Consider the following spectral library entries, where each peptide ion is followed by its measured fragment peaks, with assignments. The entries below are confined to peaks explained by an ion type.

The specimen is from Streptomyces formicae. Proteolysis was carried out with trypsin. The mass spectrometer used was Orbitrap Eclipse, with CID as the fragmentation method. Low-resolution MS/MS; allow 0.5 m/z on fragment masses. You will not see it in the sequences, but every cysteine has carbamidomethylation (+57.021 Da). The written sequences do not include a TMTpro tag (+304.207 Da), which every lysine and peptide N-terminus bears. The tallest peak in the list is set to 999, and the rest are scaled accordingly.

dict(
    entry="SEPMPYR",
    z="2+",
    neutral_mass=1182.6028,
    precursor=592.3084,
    ions={392.25: (57, "b1"), 418.26: (160, "y3-NH3"), 493.24: (59, "a2"), 503.27: (59, "b2-H2O"), 521.30: (838, "b2"), 583.30: (525, "parent-H2O++"), 663.28: (999, "y5"), 664.48: (73, "y5 isotope"), 749.43: (379, "b4"), 1009.48: (177, "b6")}
)
How sure: almost certain, 99%

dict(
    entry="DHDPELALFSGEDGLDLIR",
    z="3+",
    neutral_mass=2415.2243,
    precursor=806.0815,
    ions={449.71: (169, "b5++"), 506.30: (347, "b6++"), 516.32: (187, "y4"), 541.81: (999, "b7++"), 598.30: (813, "b8++"), 671.84: (381, "b9++"), 686.36: (229, "y6"), 687.37: (135, "y6 isotope"), 706.30: (295, "b10-H2O++"), 715.35: (298, "b10++"), 734.90: (139, "b11-H2O++"), 866.36: (208, "b13++"), 930.48: (128, "y8"), 951.40: (213, "b15++"), 987.49: (519, "y9"), 988.48: (330, "y9 isotope"), 1008.76: (124, "b16++"), 1074.56: (560, "y10"), 1075.49: (403, "y10 isotope"), 1122.02: (354, "b18++"), 1221.55: (400, "y11")}
)
How sure: almost certain, 99%

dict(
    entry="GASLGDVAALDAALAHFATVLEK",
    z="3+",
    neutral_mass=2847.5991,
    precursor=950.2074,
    ions={451.30: (394, "y1"), 580.38: (585, "y2"), 673.83: (363, "b12++"), 693.46: (999, "y3"), 694.41: (359, "y3 isotope"), 792.49: (379, "y4"), 805.43: (442, "b6"), 869.86: (768, "b16++"), 893.55: (594, "y5"), 964.57: (544, "y6"), 978.94: (535, "b18++"), 1029.54: (328, "b19++"), 1046.49: (299, "b9"), 1079.08: (342, "b20++"), 1111.60: (626, "y7"), 1135.60: (297, "b21++"), 1200.12: (415, "b22++"), 1248.68: (503, "y8"), 1274.66: (329, "b11"), 1319.66: (368, "y9"), 1320.77: (330, "y9 isotope"), 1345.72: (653, "b12"), 1346.70: (494, "b12 isotope"), 1600.78: (300, "b15")}
)
How sure: almost certain, 99%

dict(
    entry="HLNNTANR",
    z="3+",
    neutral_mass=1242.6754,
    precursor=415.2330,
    ions={442.28: (999, "b1")}
)
How sure: almost certain, 98%

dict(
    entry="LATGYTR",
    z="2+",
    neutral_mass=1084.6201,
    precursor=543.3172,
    ions={175.09: (211, "y1"), 259.08: (264, "y2-NH3"), 390.30: (149, "a1"), 418.25: (630, "b1"), 489.29: (338, "b2"), 534.32: (999, "parent-H2O++"), 590.36: (265, "b3"), 597.27: (238, "y5"), 647.47: (483, "b4"), 668.34: (752, "y6"), 782.44: (131, "a5"), 810.46: (905, "b5"), 911.52: (714, "b6"), 912.46: (111, "b6 isotope")}
)
How sure: almost certain, 99%

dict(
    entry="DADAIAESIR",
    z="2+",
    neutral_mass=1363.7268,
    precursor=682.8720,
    ions={375.30: (242, "y3"), 420.23: (330, "b1"), 575.33: (110, "y5"), 606.41: (929, "b3"), 670.62: (117, "y6-H2O"), 673.98: (727, "parent-H2O++"), 759.49: (999, "y7"), 760.42: (120, "y7 isotope"), 790.40: (322, "b5"), 861.48: (165, "b6"), 945.55: (668, "y9"), 990.53: (418, "b7"), 1077.57: (116, "b8")}
)
How sure: almost certain, 99%